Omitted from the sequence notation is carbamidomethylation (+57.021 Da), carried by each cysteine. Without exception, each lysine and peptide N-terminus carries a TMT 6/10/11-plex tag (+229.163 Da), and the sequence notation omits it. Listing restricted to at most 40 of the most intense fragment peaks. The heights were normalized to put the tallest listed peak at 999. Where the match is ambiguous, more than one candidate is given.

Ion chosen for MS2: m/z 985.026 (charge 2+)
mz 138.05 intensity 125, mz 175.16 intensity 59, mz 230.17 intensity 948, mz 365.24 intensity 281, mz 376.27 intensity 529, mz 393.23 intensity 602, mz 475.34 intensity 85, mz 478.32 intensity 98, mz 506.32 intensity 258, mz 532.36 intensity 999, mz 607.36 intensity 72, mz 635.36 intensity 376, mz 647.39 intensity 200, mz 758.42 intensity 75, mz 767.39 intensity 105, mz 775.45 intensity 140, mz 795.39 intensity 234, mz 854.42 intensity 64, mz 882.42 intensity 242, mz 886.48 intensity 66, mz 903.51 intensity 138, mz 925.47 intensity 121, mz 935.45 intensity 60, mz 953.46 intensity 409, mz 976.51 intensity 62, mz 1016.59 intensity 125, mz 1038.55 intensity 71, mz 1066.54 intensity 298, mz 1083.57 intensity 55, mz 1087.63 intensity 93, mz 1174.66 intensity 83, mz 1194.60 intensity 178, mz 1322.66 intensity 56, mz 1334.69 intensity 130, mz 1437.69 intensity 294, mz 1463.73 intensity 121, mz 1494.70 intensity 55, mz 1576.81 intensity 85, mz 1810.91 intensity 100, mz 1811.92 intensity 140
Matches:
1) YLECSALQQDGVK (0.99)
Modified residues: only the fixed ones
Calculated mass: 1968.0392 Da
Matched intensity: 94%
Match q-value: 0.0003
Protein match: Rho-related GTP-binding protein RhoG (RHOG, P84095)
Position in protein: 154-166
Neutral mass: 1968.037 Da
Stretches of unproven order: none
Ion assignments: {"cleaved tag": 230.17, "a1": 365.24, "y1": 376.27, "b1": 393.23, "y2": 475.34, "a2": 478.32, "b2": 506.32, "y3": 532.36, "a3": 607.36, "b3": 635.36, "y4": 647.39, "y5-NH3": 758.42, "a4": 767.39, "y5": 775.45, "b4": 795.39, "a5": 854.42, "b5": 882.42, "y6-NH3": 886.48, "y6": 903.51, "a6": 925.47, "b6-H2O": 935.45, "b6": 953.46, "p-NH3++": 976.51, "y7": 1016.59, "a7": 1038.55, "b7": 1066.54, "y8": 1087.63, "y9": 1174.66, "b8": 1194.60, "b9": 1322.66, "y10": 1334.69, "b10": 1437.69, "y11": 1463.73, "b11": 1494.70, "y12": 1576.81}

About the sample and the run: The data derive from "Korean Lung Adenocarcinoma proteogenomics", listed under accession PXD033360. The sample material stems from Homo sapiens. Recorded for this sample: material: lung tissue; clinical group: never-smoker lung adenocarcinoma without EGFR or ALK alteration; extract: tryptic peptides, high-pH reversed-phase fraction, global proteome; fraction: 10. Proteins were proteolysed with trypsin. Fragment spectra were generated by HCD and measured on Q Exactive.